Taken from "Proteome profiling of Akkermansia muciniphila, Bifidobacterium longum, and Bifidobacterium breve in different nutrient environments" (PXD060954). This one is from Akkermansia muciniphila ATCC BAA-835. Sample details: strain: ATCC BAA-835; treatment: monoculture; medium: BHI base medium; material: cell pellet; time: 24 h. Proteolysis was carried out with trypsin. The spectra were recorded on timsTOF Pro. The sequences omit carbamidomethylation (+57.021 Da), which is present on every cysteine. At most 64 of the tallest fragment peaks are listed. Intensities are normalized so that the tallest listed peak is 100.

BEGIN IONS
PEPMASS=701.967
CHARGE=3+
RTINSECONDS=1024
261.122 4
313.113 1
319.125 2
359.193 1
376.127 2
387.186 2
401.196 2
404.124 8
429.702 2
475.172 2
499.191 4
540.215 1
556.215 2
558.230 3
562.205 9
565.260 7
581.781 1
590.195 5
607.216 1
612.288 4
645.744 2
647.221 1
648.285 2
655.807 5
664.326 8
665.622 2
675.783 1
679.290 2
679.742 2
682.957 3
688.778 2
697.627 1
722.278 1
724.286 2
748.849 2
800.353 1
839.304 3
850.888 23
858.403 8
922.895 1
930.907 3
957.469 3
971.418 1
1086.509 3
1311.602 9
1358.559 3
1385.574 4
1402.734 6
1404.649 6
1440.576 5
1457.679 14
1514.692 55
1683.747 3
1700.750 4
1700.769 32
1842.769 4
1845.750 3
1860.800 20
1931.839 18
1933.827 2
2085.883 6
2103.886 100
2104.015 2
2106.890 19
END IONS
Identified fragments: 565.260 = y4, 664.326 = y5, 401.196 = y6²⁺, 858.403 = y7, 429.702 = y7²⁺, 957.469 = y8, 1086.509 = y9, 612.288 = y10²⁺, 655.807 = y11²⁺, 1457.679 = y12, 1514.692 = y13, 1700.769 = y14, 850.888 = y14²⁺, 1860.800 = y15, 930.907 = y15²⁺, 1931.839 = y16, 682.957 = y17³⁺, 404.124 = b4, 590.195 = b5, 647.221 = b6, 1440.576 = b13, 748.849 = y13-H2O²⁺, 1683.747 = y14-NH3, 1842.769 = y15-H2O, 376.127 = a4, 562.205 = a5, 2103.886 = precursor, 475.172 = internal ACWG
ID: GDACWGFSHEVGHVMQMR (prob. 0.99)
Elemental formula: C89H130N28O26S3
Share of listed intensity explained: 76%
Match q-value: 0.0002
Source protein: Peptidase M60 domain-containing protein (Amuc_0627, B2UPI7)
Precursor neutral mass: 2102.879 Da